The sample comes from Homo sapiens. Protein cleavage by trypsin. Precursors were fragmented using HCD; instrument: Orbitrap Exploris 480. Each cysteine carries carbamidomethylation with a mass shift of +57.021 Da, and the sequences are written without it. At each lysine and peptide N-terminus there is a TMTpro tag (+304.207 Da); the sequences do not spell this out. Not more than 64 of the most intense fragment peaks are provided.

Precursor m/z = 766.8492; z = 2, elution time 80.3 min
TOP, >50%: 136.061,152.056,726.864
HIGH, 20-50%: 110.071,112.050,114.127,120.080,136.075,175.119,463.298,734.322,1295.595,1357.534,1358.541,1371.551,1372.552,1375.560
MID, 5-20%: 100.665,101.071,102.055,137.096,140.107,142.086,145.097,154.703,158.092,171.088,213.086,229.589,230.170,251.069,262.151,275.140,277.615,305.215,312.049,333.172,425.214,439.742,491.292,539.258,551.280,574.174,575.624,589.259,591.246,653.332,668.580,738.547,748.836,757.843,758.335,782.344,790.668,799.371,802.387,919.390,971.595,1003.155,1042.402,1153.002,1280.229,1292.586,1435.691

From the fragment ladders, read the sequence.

Precursor record: m/z 766.8492 | charge 2+ | neutral mass 1531.684 Da.

With water plus a proton (19.018) as the starting point, the y ladder from the C-terminus reads:
y1 175.119: +156.101 = R
y2 262.151: +87.032 = S
y3 425.214: +163.063 = Y
y4 539.258: +114.044 = N
y6 799.371: +260.113 = a gap that fits L/I + M(+15.99), or P + Y (order open)
y7 1042.402: +243.031 = Y(+79.97)
Taking the last y ion from MH+ leaves 490.29 = W with the terminal +304.21

The b series goes from the N-terminus, and its starting value is a proton (1.007):
b1 491.292: +490.285 = W with the terminal +304.21
b2 734.322: +243.030 = Y(+79.97)

So far the sequence reads WY[Phospho][gap 260.113]NYSR, with masses in place of the unread parts.

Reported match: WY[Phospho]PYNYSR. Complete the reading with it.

260.113 Da is PY, whose residues add up to 260.116.
The peptide's calculated mass is 1531.682 Da.

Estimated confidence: high, 99%
Fragment annotation:
ion	m/z
y1	175.119
y2	262.151
y3	425.214
y4	539.258
y6	799.371
y7	1042.402
b1	491.292
b2	734.322
y1-NH3	158.092
y6-NH3	782.344
a1	463.298
precursor-H2O^2+	757.843
precursor-NH3^2+	758.335
immonium Y	136.075
whole tag	305.215